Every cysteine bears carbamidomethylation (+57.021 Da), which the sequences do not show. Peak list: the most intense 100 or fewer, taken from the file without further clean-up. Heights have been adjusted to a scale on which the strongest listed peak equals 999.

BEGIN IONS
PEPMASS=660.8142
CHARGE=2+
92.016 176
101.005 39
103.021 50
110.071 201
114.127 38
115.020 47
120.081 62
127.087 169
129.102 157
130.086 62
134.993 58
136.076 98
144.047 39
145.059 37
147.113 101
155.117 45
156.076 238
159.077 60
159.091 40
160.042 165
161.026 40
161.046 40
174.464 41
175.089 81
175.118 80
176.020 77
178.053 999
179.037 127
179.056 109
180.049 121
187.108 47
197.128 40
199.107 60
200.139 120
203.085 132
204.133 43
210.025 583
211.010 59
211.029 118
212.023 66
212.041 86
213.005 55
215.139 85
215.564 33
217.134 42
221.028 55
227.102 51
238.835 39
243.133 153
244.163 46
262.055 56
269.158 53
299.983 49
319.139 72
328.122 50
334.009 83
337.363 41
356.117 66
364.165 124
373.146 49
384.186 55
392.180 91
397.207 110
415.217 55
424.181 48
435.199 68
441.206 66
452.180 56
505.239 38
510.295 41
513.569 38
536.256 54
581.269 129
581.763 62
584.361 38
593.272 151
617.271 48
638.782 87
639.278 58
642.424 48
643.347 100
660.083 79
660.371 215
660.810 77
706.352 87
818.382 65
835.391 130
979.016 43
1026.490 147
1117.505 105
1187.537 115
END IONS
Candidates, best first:
1. SGNNIELGTACGK | 90%
Formula: C52H89N17O21S
Monoisotopic mass: 1319.6140 Da
Explained intensity: 16%
Cleavages seen: 10 of 12
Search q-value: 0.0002
Protein match: Large ribosomal subunit protein eL30 (Rpl30, P62889)
Protein positions: 75-87
Organism: Mus musculus
Observed mass: 1319.614 Da
Order not fixed by the main ion series: S1-G2
Labelled peaks:
| m/z | ion |
|---|---|
| 147.113 | y1 |
| 204.133 | y2 |
| 364.165 | y3 |
| 435.199 | y4 |
| 536.256 | y5 |
| 593.272 | y6 |
| 706.352 | y7 |
| 835.391 | y8 |
| 145.059 | b2 |
| 373.146 | b4 |
| 1117.505 | b11 |
| 129.102 | y1-H2O |
| 130.086 | y1-NH3 |
| 187.108 | y2-NH3 |
| 818.382 | y8-NH3 |
| 356.117 | b4-NH3 |
| 660.810 | p(2+) |

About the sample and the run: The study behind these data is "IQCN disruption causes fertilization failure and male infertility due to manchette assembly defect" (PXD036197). The material is from Mus musculus. The protease used was trypsin. Acquisition was done on Q Exactive HF. Fragment peaks have been charge-reduced to 1+ wherever their charge could be determined.